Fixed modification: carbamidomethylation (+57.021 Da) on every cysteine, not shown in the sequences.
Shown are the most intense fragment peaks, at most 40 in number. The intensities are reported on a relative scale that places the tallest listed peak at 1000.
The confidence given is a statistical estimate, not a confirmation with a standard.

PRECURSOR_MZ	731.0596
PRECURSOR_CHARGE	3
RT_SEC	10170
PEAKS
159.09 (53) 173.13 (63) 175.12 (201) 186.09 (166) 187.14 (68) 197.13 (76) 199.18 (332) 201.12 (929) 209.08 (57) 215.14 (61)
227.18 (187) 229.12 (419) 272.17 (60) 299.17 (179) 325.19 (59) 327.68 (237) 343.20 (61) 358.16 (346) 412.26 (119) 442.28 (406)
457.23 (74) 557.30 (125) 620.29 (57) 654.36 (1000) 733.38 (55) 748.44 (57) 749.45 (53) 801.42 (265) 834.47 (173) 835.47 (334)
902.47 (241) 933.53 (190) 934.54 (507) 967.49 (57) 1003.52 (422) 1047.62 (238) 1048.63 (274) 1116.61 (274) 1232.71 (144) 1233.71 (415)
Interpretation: DLEVYLQTLLTTFPDVAPR
Confidence: 99%
Other candidates: none in contention
Formula: C101H159N23O31
Share of listed intensity explained: 65%
Backbone bonds with an ion: 15 of 18
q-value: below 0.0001
Peak assignments:
m/z 175.12: y1
m/z 187.14: TL-CO internal
m/z 197.13: TL-H2O internal
m/z 199.18: LL-CO internal
m/z 201.12: a2
m/z 215.14: TL internal
m/z 227.18: LL internal
m/z 229.12: b2
m/z 272.17: y2
m/z 327.68: y6 2+
m/z 343.20: y3
m/z 358.16: b3
m/z 442.28: y4
m/z 457.23: b4
m/z 557.30: y5
m/z 620.29: b5
m/z 654.36: y6
m/z 733.38: b6
m/z 801.42: y7
m/z 902.47: y8
m/z 1003.52: y9
m/z 1116.61: y10

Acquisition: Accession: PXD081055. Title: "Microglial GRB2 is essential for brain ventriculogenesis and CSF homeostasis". The material is from Mus musculus. The study asks how loss of the adaptor protein GRB2 in microglia affects brain development and cerebrospinal fluid homeostasis. Whole brains from control (Grb2 fl/fl) mice and hydrocephalic mice with microglia-specific Grb2 deletion (Cx3cr1-Cre Grb2 fl/fl) were compared by label-free proteomics. Experimental condition: material: whole brain; genotype: wild type (Grb2 fl/fl control). The sample was digested using trypsin. Mass spectrometer Q Exactive Plus, fragmentation HCD.